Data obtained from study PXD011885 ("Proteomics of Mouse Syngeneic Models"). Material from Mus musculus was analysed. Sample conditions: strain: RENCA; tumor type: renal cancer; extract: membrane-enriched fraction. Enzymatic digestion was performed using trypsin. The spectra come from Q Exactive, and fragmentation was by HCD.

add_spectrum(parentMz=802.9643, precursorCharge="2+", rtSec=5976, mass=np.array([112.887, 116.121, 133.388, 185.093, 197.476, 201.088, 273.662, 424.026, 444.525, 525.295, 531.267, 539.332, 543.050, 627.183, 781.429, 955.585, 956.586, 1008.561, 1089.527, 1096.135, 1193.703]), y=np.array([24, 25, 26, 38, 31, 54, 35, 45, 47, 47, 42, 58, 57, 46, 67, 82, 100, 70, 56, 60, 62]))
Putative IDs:
  EAVLALNIQNPGIPR (90%)
Formula: C71H121N21O21
Theoretical neutral mass: 1603.9046 Da
Share of listed intensity explained: 23%
Bond coverage: 4 of 14
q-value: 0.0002
Measured neutral mass: 1603.914 Da
Assignments:
| m/z | ion |
|---|---|
| 201.09 | b2 |
| 539.33 | y5 |
| 781.43 | y7 |
| 1008.56 | y9 |